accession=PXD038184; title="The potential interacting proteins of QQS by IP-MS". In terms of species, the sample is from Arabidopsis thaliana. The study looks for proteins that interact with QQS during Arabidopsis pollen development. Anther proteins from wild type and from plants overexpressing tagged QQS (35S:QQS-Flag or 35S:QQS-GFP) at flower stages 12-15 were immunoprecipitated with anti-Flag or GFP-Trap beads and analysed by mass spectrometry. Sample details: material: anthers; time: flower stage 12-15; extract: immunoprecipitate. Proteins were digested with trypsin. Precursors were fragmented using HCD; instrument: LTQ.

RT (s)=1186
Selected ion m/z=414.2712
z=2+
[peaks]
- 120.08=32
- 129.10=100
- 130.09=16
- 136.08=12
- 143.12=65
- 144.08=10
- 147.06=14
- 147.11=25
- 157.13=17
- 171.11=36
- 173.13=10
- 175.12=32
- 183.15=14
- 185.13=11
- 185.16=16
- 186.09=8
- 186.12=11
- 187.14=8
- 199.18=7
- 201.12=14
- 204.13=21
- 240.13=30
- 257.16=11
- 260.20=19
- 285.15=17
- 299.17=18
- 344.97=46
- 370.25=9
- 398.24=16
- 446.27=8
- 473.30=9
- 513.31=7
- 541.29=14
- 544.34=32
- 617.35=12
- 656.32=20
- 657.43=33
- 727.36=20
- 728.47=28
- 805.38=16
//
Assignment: [+57.0215]-LNLIGIK
Estimated confidence: 70%
Also possible: AVLGLNLK (10%)
Fragment matches (top candidate): 129.10 y1-18 | 130.09 y1-17 | 143.12 a1 | 147.11 y1 | 171.11 b1 | 257.16 a2 | 260.20 y2 | 285.15 b2 | 398.24 b3 | 657.43 y6